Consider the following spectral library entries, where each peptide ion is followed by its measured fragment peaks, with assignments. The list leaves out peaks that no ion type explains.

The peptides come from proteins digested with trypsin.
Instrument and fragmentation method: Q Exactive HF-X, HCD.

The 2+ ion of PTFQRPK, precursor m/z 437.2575
* 101.073/89 "immonium Q"
* 120.082/264 "immonium F"
* 129.104/310 "y1-18"
* 171.115/602 "a2"
* 181.100/160 "b2-18"
* 199.110/362 "b2"
* 244.167/56 "y2"
* 338.203/67 "y5^2"
* 388.729/71 "y6^2"
* 400.272/78 "y3"
* 528.332/251 "y4"
* 658.377/93 "y5-17"
* 675.402/969 "y5"
* 759.429/78 "y6-17"
* 776.451/999 "y6"
Confidence: 99%